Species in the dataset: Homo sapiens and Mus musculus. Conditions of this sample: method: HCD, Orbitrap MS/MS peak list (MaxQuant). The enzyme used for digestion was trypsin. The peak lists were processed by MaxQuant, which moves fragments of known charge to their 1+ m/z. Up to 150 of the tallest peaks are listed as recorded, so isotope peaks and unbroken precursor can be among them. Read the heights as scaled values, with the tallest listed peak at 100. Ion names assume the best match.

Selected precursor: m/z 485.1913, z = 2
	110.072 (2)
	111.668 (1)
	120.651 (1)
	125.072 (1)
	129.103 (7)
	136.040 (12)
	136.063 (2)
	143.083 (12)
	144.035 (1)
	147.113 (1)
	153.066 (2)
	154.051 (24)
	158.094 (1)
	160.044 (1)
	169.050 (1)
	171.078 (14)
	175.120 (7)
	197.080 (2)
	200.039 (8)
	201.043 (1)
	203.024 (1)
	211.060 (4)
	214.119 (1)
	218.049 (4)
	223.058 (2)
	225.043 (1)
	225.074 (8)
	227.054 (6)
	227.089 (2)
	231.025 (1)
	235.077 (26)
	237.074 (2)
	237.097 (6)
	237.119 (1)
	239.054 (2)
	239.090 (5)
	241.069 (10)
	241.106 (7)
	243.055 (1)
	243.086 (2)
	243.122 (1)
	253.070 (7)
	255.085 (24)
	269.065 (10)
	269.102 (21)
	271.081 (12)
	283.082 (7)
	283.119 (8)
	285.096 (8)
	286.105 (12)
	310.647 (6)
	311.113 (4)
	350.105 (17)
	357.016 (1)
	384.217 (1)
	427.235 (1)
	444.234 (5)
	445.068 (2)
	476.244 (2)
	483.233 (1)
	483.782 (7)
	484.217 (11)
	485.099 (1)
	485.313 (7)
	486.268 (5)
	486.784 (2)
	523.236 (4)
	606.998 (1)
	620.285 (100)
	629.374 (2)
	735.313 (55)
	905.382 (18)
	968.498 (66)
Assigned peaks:
m/z 175.120: y1
m/z 523.236: y4
m/z 620.285: y5
m/z 310.647: y5^2
m/z 735.313: y6
m/z 235.077: b2
m/z 350.105: b3
m/z 158.094: y1-NH3
m/z 171.078: b2-CH4SO
m/z 286.105: b3-CH4SO
Peptide: SM(+15.99)DPSC(+57.02)TR
Conf.: very high
Lower-ranked matches: none in contention
Theoretical neutral mass: 968.3692 Da; Precursor mass error: -1.2 ppm; Intensity explained: 39%; Backbone bonds with an ion: 4 of 7; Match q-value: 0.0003; Species: Mus musculus; Precursor neutral mass: 968.368 Da